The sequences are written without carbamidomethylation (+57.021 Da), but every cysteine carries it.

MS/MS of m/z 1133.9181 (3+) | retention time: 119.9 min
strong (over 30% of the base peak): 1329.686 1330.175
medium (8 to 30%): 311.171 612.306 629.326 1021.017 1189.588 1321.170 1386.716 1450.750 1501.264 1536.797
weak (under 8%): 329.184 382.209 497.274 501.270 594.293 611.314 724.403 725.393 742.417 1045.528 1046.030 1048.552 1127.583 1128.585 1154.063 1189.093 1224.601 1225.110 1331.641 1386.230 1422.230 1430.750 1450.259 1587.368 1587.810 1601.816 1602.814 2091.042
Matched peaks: y9 = 1048.552, y12 = 1430.750, y14 = 1601.816, y18++ = 1045.528, y21++ = 1189.093, y22++ = 1224.601, y24++ = 1329.686, y25++ = 1386.230, y27++ = 1450.259, b3 = 329.184, b5 = 501.270, b7 = 629.326, b8 = 742.417, b24++ = 1225.110, y24-NH3++ = 1321.170, b3-H2O = 311.171, b4-H2O = 382.209, b7-H2O = 611.314, b7-NH3 = 612.306, b8-H2O = 724.403, b8-NH3 = 725.393, y18++ M+1 = 1046.030, y27++ M+1 = 1450.750, y14 M+1 = 1602.814
Assignment: NLTATGALPLAATDNLNFGNPERPEIMGQFVK
P(correct): 90%
Other candidates: none found
Modified residues: none; Molecular formula: C150H239N41O47S; Calculated monoisotopic mass: 3398.7293 Da; Precursor error: +0.9 ppm; Bond coverage: 11 of 31; Measured neutral mass: 3398.732 Da; Residues whose order the peaks leave open: N1-T3, A4-T5, G6-A7, P9-L10, A12-D14, N15-F18, G19-N20, P21-R23, E25-K32

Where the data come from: Enzymatic digestion was performed using trypsin. Spectrometer: Q Exactive.